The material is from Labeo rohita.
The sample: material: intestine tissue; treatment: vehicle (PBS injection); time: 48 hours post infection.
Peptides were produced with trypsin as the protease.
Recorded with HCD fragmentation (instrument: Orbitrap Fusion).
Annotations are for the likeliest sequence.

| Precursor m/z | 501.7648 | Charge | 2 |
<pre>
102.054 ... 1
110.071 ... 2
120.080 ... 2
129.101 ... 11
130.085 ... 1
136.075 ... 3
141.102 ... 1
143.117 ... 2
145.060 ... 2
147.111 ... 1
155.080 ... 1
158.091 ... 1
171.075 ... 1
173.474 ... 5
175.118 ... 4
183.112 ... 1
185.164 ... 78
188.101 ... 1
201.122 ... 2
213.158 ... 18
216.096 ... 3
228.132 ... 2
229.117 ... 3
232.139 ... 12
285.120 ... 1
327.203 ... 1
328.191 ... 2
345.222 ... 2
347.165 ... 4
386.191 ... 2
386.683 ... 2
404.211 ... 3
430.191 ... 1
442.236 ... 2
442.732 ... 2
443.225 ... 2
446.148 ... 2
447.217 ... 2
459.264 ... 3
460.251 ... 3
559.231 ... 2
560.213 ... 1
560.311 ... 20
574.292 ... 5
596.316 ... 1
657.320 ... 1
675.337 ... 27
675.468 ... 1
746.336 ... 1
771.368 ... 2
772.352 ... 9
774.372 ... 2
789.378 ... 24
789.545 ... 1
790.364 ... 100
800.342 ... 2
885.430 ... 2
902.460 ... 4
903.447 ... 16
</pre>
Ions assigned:
m/z 175.118: y1
m/z 232.139: y2
m/z 345.222: y3
m/z 459.264: y4
m/z 560.311: y5
m/z 675.337: y6
m/z 790.364: y7
m/z 903.447: y8
m/z 213.158: b2
m/z 158.091: y1-NH3
m/z 442.236: y4-NH3
m/z 657.320: y6-H2O
m/z 772.352: y7-H2O
m/z 386.683: y7-H2O++
m/z 885.430: y8-H2O
m/z 443.225: y8-H2O++
m/z 185.164: a2
m/z 188.101: int TN-CO
m/z 201.122: int ID-CO
m/z 216.096: int TN
m/z 228.132: int NI
m/z 229.117: int ID
m/z 446.148: int DDTN
Peptide call: VIDDTNIGR (firm)
Elemental formula: C41H71N13O16
Theoretical neutral mass: 1001.5142 Da
Error: +0.9 ppm
Matched intensity: 75%
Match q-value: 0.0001
Measured neutral mass: 1001.515 Da
Order not shown by the fragments: none